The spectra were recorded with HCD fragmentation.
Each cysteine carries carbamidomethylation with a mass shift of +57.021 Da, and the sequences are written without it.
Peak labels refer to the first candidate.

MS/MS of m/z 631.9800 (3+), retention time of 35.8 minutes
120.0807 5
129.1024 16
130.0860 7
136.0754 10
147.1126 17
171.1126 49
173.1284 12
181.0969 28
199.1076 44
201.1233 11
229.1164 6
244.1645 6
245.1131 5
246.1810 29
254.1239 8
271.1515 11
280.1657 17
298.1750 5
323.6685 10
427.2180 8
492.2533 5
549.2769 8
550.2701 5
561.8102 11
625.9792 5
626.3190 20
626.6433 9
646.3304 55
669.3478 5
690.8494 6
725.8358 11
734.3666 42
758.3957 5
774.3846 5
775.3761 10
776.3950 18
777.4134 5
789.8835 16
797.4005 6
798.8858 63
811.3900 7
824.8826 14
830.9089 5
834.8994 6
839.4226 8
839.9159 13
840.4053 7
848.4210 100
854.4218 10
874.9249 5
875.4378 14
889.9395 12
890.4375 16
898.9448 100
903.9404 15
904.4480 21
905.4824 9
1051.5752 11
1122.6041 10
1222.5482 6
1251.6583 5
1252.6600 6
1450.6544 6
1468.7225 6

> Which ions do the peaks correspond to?
- immonium F, 120.08
- y1-H2O, 129.10
- y1-NH3, 130.09
- y1, 147.11
- a2, 171.11
- int TV-CO, 173.13
- b2-H2O, 181.10
- b2, 199.11
- int TV, 201.12
- int VE, 229.12
- y2, 246.18
- int NR, 271.15
- b3-H2O, 280.17
- b3, 298.18
- b4, 427.22
- y9++, 561.81
- prec-H2O+++, 625.98
- y11++, 690.85
- y12++, 734.37
- y6-H2O, 758.40
- y13-H2O++, 789.88
- y13++, 798.89
- b14++, 824.88
- y14-H2O++, 839.42
- y14-NH3++, 839.92
- y14++, 848.42
- y15-H2O++, 889.94
- y15-NH3++, 890.44
- y15++, 898.94
- y8, 1051.58
- y9, 1122.60
- y10, 1251.66
- y10 13C, 1252.66

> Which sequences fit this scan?
PTVESEEAFKNRMEVK
Assignment confidence: 0.90

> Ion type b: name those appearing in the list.
b2, b3, b4 and b14.

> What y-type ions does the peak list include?
y1, y2, y8, y9, y10, y11, y12, y13, y14 and y15.